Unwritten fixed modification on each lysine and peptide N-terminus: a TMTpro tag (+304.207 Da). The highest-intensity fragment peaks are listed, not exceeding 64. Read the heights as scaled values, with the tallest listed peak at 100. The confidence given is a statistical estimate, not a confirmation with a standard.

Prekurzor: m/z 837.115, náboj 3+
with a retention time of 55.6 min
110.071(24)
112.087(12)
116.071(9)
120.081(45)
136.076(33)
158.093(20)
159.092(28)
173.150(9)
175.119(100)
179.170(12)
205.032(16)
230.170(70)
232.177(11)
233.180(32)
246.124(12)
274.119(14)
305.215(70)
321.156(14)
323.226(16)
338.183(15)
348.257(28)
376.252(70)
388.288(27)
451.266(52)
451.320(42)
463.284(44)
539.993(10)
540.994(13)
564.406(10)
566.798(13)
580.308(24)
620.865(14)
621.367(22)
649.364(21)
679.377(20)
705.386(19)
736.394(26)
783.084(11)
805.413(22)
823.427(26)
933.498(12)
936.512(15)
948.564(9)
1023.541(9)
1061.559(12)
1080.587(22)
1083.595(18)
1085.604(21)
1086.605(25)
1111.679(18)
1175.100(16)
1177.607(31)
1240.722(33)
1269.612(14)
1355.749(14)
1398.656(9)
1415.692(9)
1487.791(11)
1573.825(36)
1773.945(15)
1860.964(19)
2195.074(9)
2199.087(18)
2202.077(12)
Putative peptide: ASWSSLSMDEKVELYR
Probability correct: 99%
Modified residues: only the fixed ones
Chemical formula: C99[13C]14H179N23[15N]4O34S
Theoretical neutral mass: 2508.3180 Da
Intensity explained: 59%
Bonds covered: 15 of 15
Source protein: Cytochrome c oxidase subunit 4 isoform 1, mitochondrial (COX4I1, P13073)
Protein positions: 68-83
Taxon: Homo sapiens
Precursor neutral mass: 2508.323 Da
Peaks accounted for:
175.119: y1
305.215: cleaved tag
376.252: b1
451.266: y3
463.284: b2
1573.825: y10
136.076: immonium Y
1240.722: y7
159.092: immonium W
348.257: a1
736.394: b4
823.427: b5
580.308: y4
621.367: a3
805.413: b5-18
649.364: b3
679.377: y5
158.093: y1-17
1860.964: y13
1111.679: y6
338.183: y2
1773.945: y12
936.512: b6
1269.612: b9
321.156: y2-17
1355.749: y8
620.865: y7^2
274.119: int. SW
246.124: int. SW-28
112.087: immonium R-17
1398.656: b10
1023.541: b7

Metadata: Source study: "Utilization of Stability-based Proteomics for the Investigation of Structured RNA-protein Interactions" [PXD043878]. Sample origin: Homo sapiens. Peptides were generated by digestion with trypsin. The mass spectrometer used was Orbitrap Exploris 480, with HCD as the fragmentation method.